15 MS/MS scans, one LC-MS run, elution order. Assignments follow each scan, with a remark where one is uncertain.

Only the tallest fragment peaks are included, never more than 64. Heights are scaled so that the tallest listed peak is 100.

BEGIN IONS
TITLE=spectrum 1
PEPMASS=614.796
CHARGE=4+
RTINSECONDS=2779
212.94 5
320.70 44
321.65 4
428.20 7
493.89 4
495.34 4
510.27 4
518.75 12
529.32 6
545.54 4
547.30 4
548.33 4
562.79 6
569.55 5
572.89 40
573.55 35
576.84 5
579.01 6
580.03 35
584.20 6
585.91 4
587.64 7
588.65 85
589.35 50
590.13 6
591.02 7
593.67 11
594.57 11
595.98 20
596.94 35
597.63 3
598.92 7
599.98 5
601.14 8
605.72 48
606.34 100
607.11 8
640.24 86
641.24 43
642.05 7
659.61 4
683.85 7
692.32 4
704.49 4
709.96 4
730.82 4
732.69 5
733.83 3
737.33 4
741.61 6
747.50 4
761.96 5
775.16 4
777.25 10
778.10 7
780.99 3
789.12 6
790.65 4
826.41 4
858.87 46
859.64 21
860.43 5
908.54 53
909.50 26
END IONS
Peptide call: THIQDNHDGTYTVAYVPDVPGR at M+1
Assignment confidence: 80%
Peaks accounted for:
mz,ion
428.20,y4
640.24,y6
320.70,y6^2
777.25,b14^2
518.75,b14^3
858.87,b15^2
908.54,b16^2
606.34,b16^3
641.24,y6+i

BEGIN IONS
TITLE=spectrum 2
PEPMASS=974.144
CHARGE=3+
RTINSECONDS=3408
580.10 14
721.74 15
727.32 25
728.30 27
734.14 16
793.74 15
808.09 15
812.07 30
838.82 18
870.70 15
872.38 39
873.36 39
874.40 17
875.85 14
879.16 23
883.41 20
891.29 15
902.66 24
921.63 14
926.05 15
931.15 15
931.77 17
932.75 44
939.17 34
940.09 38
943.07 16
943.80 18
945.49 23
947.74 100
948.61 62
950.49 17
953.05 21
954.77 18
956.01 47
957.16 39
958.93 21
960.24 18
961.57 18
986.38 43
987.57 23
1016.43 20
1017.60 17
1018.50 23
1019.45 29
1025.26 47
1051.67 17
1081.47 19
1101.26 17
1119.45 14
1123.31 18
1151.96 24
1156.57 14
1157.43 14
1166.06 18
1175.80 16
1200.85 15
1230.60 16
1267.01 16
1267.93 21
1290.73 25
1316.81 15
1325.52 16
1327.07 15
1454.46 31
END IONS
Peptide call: AGGSN(deam)GGSGNKPQGPEAPAEGLNPYGLVAPR
Assignment confidence: 35%
Could also be: AGGSNGGSGNKPQ(deam)GPEAPAEGLNPYGLVAPR [15%]
Peaks accounted for (top candidate):
mz,ion
872.38,y8
986.38,y9
1156.57,y11
727.32,y14^2
875.85,y17^2
1267.01,y26^2
734.14,b17^2
1025.26,b23^2
1325.52,b29^2
1081.47,y21^2 or y10-H2O
987.57,y9+i

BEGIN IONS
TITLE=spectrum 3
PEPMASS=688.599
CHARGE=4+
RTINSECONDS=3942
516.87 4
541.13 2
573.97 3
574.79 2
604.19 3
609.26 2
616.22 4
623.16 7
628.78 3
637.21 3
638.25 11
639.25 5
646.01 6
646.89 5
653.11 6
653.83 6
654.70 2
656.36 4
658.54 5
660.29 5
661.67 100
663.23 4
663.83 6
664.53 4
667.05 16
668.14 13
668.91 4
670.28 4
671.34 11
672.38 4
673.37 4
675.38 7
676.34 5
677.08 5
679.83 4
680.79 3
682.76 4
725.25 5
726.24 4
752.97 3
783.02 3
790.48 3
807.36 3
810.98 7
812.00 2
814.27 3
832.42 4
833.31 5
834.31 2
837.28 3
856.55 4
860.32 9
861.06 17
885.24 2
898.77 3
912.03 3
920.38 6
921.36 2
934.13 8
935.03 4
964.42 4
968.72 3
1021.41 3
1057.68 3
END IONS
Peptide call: none found

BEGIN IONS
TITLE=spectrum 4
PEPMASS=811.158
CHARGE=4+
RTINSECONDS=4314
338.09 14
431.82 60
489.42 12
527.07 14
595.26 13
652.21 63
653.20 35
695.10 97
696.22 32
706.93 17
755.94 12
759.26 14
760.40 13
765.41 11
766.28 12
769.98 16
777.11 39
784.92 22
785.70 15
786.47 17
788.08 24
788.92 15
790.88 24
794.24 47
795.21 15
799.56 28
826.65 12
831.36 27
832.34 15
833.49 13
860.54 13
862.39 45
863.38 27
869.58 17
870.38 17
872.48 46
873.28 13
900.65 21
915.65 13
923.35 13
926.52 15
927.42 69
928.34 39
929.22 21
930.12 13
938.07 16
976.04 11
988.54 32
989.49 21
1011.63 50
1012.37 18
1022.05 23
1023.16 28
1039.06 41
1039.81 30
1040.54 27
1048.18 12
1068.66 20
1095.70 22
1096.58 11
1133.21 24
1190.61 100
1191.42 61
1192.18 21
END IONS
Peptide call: (cam)-FILREDPAYLHYYDPAGGEDPLGAVHLR
Assignment confidence: 65%
Could also be: FILRED(cam)PAYLHYYDPAGGEDPLGAVHLR [5%]
Peaks accounted for (top candidate):
mz,ion
595.26,y5
652.21,y6
765.41,y7
862.39,y8
431.82,y8^2
489.42,y9^2
695.10,y14^2
915.65,y17^2
1040.54,y19^2
831.36,b6
927.42,b14^2
976.04,b15^2
1011.63,b16^2
1039.81,b17^2
1068.66,b18^2
1133.21,b19^2
1190.61,b20^2
794.24,b20^3
653.20,y6+i
832.34,b6+i
863.38,y8+i

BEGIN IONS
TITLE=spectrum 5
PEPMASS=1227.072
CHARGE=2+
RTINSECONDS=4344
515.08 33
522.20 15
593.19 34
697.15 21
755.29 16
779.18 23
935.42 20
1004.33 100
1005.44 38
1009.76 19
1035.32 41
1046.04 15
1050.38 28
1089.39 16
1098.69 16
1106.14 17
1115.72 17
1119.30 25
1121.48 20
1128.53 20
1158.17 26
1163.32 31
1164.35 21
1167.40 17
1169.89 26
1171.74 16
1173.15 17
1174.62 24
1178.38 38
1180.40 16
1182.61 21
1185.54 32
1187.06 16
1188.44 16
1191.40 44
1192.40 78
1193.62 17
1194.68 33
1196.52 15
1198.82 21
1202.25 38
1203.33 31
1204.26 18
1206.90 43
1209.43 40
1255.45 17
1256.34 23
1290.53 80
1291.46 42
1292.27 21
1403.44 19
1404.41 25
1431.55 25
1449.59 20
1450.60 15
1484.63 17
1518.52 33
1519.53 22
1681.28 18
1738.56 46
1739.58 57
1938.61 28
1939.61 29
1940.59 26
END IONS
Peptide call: (cam)-AC(cam)LISLGYDIGNDPQGEAEFAR
Assignment confidence: 60%
Peaks accounted for:
mz,ion
522.20,y4
593.19,y5
779.18,y7
1004.33,y9
1119.30,y10
1290.53,y12
1403.44,y13
1518.52,y14
1738.56,y16
1938.61,y18
515.08,b4
935.42,b8
1050.38,b9
1449.59,b13
697.15,b6-H2O
1431.55,b13-H2O
1163.32,b10 or y21^2
1005.44,y9+i
1291.46,y12+i
1450.60,b13+i
1519.53,y14+i
1739.58,y16+i
1939.61,y18+i

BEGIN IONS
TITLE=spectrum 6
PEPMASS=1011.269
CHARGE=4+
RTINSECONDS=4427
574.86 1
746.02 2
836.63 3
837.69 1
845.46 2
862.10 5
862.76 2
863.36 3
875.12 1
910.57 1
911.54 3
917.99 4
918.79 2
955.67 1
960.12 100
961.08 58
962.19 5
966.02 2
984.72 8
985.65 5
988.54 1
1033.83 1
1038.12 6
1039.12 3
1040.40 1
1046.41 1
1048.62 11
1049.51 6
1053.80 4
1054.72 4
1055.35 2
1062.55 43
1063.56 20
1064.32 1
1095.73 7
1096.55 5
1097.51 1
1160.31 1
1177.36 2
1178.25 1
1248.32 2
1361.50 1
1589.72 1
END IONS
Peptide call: no peptide assigned

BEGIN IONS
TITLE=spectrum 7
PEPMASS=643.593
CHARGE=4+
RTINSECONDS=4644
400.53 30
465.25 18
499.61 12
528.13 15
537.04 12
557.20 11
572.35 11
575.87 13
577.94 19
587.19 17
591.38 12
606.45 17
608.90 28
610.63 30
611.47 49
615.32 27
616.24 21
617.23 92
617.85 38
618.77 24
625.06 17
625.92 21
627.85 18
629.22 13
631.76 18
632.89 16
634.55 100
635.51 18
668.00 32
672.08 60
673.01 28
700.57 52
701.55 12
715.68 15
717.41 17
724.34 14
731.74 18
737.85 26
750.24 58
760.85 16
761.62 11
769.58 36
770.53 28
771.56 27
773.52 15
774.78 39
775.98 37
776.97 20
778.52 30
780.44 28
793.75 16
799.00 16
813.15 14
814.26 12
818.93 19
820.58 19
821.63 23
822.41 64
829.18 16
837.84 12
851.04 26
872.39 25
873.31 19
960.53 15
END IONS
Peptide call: VFNHC(cam)LTGSGVIDWLVSNK(cam)LVR
Assignment confidence: 30%
Could also be: (cam)-VFNHC(cam)LTGSGVIDWLVSNKLVR [20%]; VFNH(cam)C(cam)LTGSGVIDWLVSNKLVR [15%]
Peaks accounted for (top candidate):
mz,ion
572.35,y4
773.52,y6
700.57,y11^2
750.24,y12^2
778.52,y13^2
822.41,y14^2
465.25,b8^2
872.39,b7 or y7

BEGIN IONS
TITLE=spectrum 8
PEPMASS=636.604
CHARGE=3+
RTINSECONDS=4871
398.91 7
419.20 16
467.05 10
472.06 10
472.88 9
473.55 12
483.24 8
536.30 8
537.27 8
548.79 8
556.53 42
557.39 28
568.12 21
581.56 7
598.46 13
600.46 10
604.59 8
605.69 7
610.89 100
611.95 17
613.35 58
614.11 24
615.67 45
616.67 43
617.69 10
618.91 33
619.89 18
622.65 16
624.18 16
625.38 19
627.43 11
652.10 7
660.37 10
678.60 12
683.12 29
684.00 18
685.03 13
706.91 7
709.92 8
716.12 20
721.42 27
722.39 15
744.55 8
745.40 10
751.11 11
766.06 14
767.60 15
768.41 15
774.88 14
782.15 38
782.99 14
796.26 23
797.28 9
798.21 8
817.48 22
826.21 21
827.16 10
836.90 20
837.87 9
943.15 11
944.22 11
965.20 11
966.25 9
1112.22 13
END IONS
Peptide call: (cam)-TVMDDFAQFLDTC(cam)C(cam)K
Assignment confidence: 55%
Could also be: TVM(cam)DDFAQFLDTC(cam)C(cam)K [5%]
Peaks accounted for (top candidate):
mz,ion
467.05,y3
568.12,y4
683.12,y5
796.26,y6
472.06,y7^2
536.30,y8^2
826.21,y13^2
419.20,b7^2
965.20,b8
483.24,b8^2
556.53,b9^2
613.35,b10^2
721.42,b12^2
797.28,y6+i

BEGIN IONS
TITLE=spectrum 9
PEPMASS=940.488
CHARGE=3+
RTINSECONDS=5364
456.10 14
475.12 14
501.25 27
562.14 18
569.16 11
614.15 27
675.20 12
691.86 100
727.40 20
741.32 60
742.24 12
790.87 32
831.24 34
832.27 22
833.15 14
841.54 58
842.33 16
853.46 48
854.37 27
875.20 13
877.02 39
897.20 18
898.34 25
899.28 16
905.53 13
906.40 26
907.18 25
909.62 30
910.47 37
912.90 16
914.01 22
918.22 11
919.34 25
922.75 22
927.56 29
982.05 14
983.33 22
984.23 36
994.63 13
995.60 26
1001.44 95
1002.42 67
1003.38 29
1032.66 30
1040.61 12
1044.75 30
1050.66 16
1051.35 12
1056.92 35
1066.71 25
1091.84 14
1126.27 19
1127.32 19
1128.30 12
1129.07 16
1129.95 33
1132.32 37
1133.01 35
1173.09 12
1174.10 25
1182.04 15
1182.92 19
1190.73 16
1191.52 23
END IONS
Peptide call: NLEVLNFFNN(deam)QIEELPTQISSLQK
Assignment confidence: 30%
Could also be: NLEVLNFFNNQ(deam)IEELPTQISSLQK [20%]; NLEVLNFFN(deam)NQIEELPTQISSLQK [15%]; NLEVLN(deam)FFNNQIEELPTQISSLQK [15%]
Peaks accounted for (top candidate):
mz,ion
475.12,y4
562.14,y5
1001.44,y9
995.60,y17^2
1126.27,y19^2
1182.92,y20^2
456.10,b4
569.16,b5
853.46,b14^2
1129.95,b19^2
1173.09,b20^2
1002.42,y9+i

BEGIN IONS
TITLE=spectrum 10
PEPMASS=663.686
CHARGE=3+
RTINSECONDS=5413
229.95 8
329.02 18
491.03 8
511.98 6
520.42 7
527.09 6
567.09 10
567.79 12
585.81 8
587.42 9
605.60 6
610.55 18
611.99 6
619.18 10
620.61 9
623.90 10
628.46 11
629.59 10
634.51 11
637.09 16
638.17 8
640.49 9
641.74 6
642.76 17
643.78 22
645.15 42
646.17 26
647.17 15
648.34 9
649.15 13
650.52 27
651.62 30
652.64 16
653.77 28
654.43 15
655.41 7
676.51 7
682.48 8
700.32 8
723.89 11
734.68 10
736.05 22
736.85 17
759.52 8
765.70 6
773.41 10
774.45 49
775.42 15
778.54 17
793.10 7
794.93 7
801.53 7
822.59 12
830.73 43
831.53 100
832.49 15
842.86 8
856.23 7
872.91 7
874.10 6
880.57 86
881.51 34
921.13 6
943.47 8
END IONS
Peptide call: NDVLTLLSSINK(cam)DWWK
Assignment confidence: 45%
Could also be: NDVLTLLSSINKD(cam)WWK [30%]
Peaks accounted for (top candidate):
mz,ion
723.89,y11^2
774.45,y12^2
830.73,y13^2
880.57,y14^2
229.95,b2
329.02,b3
943.47,b9
585.81,b11^2
736.05,b13^2
801.53,y5-H2O

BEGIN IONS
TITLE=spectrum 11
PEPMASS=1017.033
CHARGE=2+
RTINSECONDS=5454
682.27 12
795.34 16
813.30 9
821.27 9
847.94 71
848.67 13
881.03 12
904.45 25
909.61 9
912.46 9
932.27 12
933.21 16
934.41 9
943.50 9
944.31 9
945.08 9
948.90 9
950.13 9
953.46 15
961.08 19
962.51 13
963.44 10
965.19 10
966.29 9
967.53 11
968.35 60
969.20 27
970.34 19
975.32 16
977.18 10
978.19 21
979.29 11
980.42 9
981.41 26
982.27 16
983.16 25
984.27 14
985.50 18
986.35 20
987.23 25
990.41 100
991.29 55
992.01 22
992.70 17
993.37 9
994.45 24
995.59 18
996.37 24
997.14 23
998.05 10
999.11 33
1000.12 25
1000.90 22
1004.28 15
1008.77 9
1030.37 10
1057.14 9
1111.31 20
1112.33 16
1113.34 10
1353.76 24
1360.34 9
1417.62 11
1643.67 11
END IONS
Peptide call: (cam)-TSEIQGANQLLELFDLGK
Assignment confidence: 30%
Could also be: FDTLVGDRGAQLSGGQKQR [5%]
Peaks accounted for (top candidate):
mz,ion
1417.62,y13
986.35,b9
968.35,b9-H2O
969.20,b9-H2O+i

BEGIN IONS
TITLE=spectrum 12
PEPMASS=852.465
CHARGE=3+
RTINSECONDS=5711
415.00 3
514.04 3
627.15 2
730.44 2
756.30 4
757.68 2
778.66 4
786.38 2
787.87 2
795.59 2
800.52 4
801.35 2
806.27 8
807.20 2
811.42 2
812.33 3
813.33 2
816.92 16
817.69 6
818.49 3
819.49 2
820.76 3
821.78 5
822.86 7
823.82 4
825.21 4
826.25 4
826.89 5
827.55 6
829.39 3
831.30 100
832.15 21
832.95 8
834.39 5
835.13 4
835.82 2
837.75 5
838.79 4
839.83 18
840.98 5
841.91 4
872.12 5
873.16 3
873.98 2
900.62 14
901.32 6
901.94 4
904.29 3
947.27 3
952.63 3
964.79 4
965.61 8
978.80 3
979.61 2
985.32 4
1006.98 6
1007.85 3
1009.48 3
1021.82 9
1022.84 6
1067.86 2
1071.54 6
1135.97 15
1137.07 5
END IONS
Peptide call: (cam)-DIEVLEGMPLFAELSGNLVPVKK
Assignment confidence: 35%
Peaks accounted for:
mz,ion
900.62,y17^2
1021.82,y19^2
1135.97,y21^2
756.30,b6

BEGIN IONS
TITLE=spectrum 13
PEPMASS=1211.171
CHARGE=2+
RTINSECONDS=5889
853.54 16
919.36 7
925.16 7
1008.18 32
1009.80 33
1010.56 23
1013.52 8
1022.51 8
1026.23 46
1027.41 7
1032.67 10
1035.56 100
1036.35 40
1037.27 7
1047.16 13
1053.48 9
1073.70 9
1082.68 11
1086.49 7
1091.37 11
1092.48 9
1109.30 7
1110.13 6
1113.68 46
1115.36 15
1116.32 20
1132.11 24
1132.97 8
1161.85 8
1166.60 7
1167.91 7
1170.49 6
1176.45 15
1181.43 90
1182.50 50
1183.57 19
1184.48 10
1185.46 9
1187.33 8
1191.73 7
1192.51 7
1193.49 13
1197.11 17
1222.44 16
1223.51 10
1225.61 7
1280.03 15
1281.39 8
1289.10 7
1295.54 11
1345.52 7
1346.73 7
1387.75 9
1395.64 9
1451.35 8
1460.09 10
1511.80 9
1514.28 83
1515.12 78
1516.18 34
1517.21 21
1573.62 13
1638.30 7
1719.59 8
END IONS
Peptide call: DILLELVEHHLTPKSHDRIR
Assignment confidence: 35%
Could also be: (cam)-LSLPDNDLTTLPASIANLINLR [10%]
Peaks accounted for (top candidate):
mz,ion
1395.64,b12-H2O

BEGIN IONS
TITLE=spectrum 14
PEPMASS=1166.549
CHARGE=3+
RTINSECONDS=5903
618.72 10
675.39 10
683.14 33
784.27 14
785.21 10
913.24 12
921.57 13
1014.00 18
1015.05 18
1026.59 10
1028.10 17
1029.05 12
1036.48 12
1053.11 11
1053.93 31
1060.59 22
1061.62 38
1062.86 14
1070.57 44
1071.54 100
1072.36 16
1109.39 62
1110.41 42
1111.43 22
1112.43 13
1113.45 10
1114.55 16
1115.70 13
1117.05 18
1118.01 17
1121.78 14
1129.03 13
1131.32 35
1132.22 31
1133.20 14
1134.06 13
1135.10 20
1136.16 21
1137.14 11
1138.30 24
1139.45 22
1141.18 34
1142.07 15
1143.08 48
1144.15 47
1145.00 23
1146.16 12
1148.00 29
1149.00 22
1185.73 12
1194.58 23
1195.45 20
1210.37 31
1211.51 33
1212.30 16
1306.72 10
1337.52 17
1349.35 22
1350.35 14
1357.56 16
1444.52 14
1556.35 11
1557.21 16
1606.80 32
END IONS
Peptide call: LTYSQETC(cam)ENLQEMLGELFTPVETPEAPNR at M+1
Assignment confidence: 90%
Elemental formula: C150H234N38O54S2
Cleavages seen: 10 of 29
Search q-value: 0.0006
Residues the ladder does not order: L1-T7, C8-N10, L11-E17, P21-V22, P25-A27, P28-R30
Peaks accounted for:
mz,ion
683.14,y6
784.27,y7
913.24,y8
1109.39,y10
1210.37,y11
1357.56,y12
1136.16,y20^2
1337.52,y23^2
1014.00,b17^2
1070.57,b18^2
1194.58,b20^2
1556.35,b27^2
1061.62,b18-H2O^2
1135.10,b19-H2O^2
1110.41,y10+i

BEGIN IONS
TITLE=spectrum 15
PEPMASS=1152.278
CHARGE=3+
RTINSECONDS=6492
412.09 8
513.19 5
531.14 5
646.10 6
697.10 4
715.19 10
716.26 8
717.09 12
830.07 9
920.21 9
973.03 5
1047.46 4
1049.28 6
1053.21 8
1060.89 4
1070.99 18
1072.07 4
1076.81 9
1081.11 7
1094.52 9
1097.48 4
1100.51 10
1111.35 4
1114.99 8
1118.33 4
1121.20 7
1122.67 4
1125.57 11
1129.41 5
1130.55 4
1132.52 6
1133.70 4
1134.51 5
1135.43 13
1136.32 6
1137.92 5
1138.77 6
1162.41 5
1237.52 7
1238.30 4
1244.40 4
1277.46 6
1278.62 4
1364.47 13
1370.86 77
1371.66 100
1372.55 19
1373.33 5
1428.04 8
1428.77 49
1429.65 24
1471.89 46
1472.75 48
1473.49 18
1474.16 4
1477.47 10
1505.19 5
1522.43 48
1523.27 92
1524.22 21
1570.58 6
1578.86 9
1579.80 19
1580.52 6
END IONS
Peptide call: GVAALTSDPAVQAIVLDTASDVLDKASSLIE(cam)EAK
Assignment confidence: 15%
Could also be: GVAALTSDPAVQAIVLDTASDVLDKASSLIEE(cam)AK [15%]
Peaks accounted for (top candidate):
mz,ion
1132.52,y10
1081.11,y20^2
1137.92,y21^2
1370.86,y26^2
1428.04,y27^2
1471.89,y28^2
1522.43,y29^2
1578.86,y30^2
1076.81,y31^3
1100.51,y32^3
412.09,b5
513.19,b6
1094.52,y32-H2O^3
715.19,b8 or y20-H2O^3
1133.70,y10+i

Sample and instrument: Proteolytic enzyme: trypsin. Dissociation method: CID. Fragments were measured at unit resolution, so match them within 0.5 m/z.